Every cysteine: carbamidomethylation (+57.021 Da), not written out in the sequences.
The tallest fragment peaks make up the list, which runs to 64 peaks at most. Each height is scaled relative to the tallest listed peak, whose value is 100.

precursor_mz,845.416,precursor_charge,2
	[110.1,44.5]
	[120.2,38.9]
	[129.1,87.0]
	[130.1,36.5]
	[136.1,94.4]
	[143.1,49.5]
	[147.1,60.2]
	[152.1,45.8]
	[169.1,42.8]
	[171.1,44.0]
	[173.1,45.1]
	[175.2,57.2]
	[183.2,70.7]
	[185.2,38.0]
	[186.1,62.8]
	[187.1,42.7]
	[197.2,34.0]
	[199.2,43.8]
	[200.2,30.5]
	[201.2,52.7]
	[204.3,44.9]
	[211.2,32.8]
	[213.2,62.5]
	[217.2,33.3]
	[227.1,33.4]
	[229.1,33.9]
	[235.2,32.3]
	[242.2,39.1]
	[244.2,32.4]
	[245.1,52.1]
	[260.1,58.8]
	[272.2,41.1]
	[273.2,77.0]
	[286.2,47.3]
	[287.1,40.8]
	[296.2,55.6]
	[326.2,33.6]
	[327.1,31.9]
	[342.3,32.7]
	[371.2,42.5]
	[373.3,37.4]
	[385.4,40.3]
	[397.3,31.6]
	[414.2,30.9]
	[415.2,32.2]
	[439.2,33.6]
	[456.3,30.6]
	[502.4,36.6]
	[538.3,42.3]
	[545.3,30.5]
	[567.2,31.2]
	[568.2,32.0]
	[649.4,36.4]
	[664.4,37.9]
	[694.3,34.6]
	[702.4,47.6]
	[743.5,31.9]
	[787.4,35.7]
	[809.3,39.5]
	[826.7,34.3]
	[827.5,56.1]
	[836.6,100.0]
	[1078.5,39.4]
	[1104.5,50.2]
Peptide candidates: {"ANTPDIGCLVM[+15.9949]ANIGK": "fairly high, 90%"}
Chemical formula: C70H120N20O24S2
Monoisotopic mass: 1688.8226 Da
Share of listed intensity explained: 15%
Backbone bonds with an ion: 7 of 15
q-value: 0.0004
From protein: Virion structural protein (SPN3US_0171, G5DER4)
Taxon: Salmonella phage
Observed mass: 1688.817 Da
Labelled peaks:
147.1: y1
204.3: y2
502.4: y5
649.4: y6
1078.5: y10
702.4: y13++
186.1: b2
836.6: prec-H2O++

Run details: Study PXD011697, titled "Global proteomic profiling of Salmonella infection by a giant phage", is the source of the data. This one is from Salmonella phage SPN3US. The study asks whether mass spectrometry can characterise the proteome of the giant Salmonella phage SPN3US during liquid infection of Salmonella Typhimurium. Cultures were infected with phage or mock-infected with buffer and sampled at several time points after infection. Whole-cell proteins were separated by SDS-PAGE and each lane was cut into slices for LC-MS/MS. Recorded for this sample: material: cells; medium: M9CA medium with glucose. Protease: trypsin. Recorded on Orbitrap Fusion Lumos. The fragment scans are low resolution (about ±0.5 m/z).